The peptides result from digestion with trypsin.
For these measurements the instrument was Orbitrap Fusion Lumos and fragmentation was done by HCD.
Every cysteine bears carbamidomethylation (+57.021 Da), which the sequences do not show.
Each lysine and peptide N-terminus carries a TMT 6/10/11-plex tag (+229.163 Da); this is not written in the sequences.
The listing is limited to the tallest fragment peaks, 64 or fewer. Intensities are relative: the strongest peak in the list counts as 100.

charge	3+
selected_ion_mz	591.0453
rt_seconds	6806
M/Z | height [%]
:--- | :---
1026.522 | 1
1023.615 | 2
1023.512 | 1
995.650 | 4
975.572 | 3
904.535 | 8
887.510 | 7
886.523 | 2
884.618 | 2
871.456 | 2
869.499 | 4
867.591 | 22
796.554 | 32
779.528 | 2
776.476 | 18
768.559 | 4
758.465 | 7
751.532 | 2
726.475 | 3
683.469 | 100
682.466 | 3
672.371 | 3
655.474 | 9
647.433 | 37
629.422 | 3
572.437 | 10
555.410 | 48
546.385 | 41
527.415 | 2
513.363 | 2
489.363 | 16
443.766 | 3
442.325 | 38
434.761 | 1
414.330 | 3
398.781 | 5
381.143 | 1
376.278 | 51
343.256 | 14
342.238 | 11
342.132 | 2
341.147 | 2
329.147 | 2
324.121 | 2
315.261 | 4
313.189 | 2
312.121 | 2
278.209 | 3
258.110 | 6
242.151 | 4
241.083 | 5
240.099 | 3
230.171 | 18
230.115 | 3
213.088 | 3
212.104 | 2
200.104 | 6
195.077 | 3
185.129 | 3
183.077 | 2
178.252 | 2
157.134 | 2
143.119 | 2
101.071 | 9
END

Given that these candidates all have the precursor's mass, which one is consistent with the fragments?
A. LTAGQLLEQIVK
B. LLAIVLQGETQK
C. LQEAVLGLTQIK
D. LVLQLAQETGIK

Which one? D, LVLQLAQETGIK. Ion types: b and y; matched: 2 for A, 2 for B, 3 for C and 14 for D.

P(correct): 0.99
Annotation: 101.071 = immonium Q | 157.134 = internal LA-CO | 185.129 = internal LA | 200.104 = internal AQ | 230.115 = internal QE-CO | 230.171 = cleaved tag | 240.099 = internal QE-H2O | 242.151 = internal LQ | 258.110 = internal QE | 313.189 = internal QLA | 315.261 = a_1 | 329.147 = internal AQE | 343.256 = b_1 | 376.278 = y_1 | 414.330 = a_2 | 442.325 = b_2 | 443.766 = y_6-H2O 2+ | 489.363 = y_2 | 527.415 = a_3 | 546.385 = y_3 | 555.410 = b_3 | 629.422 = y_4-H2O | 647.433 = y_4 | 655.474 = a_4 | 683.469 = b_4 | 758.465 = y_5-H2O | 768.559 = a_5 | 776.476 = y_5 | 779.528 = b_5-NH3 | 796.554 = b_5 | 867.591 = b_6 | 886.523 = y_6-H2O | 887.510 = y_6-NH3 | 904.535 = y_6 | 975.572 = y_7 | 995.650 = b_7